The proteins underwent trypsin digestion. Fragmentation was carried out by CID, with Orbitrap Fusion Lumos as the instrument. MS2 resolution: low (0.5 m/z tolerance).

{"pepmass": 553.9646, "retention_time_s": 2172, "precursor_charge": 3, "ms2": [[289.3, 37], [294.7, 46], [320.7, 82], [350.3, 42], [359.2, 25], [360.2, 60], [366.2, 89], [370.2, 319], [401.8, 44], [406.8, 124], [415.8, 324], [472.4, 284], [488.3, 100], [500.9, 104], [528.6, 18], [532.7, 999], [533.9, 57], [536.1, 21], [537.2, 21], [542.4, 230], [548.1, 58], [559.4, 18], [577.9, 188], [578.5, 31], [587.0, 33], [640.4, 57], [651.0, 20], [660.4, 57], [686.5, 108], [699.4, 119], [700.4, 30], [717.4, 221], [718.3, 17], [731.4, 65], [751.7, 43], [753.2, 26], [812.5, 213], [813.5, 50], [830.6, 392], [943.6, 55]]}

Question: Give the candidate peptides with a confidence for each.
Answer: (tmt)-VNQC(cam)VIGTAQANR
Estimated confidence: 99%

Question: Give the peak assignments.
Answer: 289.3 y(2), 360.2 y(3), 488.3 y(4), 559.4 y(5), 660.4 y(6), 717.4 y(7), 359.2 y(7)²⁺, 415.8 y(8)²⁺, 731.4 b(4), 366.2 b(4)²⁺, 943.6 b(6), 472.4 b(6)²⁺, 500.9 b(7)²⁺, 587.0 b(9)²⁺, 686.5 b(11)²⁺, 699.4 y(7)-H2O, 350.3 y(7)-H2O²⁺, 577.9 b(9)-H2O²⁺, 542.4 b(8)-H2O²⁺ or y(5)-NH3, 812.5 b(5)-H2O or y(8)-H2O, 830.6 y(8) or b(5), 718.3 y(7)+i

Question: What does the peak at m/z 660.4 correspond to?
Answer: Ion y(6) is the peak at m/z 660.4: the last 6 residues (TAQANR), charge 1+.

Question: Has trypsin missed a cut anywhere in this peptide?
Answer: No site was missed.

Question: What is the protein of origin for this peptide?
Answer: Kinesin-like protein KIFC1 (KIFC1, Q9BW19), residues 660 to 672.

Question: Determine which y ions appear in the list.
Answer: y2, y3, y4, y5, y6, y7 and y8.